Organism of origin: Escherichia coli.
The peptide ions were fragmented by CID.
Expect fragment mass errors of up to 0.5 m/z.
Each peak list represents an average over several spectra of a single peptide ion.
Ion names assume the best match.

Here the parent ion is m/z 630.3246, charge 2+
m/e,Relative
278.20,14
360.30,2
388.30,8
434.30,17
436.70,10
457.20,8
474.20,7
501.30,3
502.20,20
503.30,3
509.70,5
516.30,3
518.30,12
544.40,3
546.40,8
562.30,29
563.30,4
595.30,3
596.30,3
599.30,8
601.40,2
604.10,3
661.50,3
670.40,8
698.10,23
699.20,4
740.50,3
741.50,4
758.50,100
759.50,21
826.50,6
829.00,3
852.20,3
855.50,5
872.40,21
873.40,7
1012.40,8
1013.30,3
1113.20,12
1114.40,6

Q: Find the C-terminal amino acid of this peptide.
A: Lysine [K].

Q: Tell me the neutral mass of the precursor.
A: Subtract 1.00728 from the m/z and multiply the result by 2: 1258.635 Da.

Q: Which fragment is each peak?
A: y3 +WTK = 434.30; y4 +Q = 562.30; y5 +V = 661.50; y6 +P = 758.50; y7 +N = 872.40; y7 2+ = 436.70; y8 2+ +Y = 518.30; b3 +Q(pyro)LY = 388.30; b4 +N = 502.20; b5 +P = 599.30; b6 +V = 698.10; b7 +Q = 826.50; b8 +W = 1012.40; y4-H2O = 544.40; y6-H2O = 740.50; y6-NH3 = 741.50; y7-NH3 = 855.50; a3 = 360.30; a4 = 474.20; a6 = 670.40; b4 iso1 = 503.30; y4 iso1 = 563.30; b6 iso1 = 699.20; y6 iso1 = 759.50; y7 iso1 = 873.40; b8 iso1 = 1013.30

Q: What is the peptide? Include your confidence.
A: Q(pyro)LYNPVQWTK 99%

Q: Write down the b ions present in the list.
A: b3, b4, b5, b6, b7 and b8.

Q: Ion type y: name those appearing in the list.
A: y3, y4, y5, y6, y7 and y8.

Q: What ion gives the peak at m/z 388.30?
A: m/z 388.30 is assigned as b3, that is, the first 3 residues (QLY), charge 1+.

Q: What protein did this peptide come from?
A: Malonyl CoA-acyl carrier protein transacylase (fabD, P0AAI9), residues 250 to 259.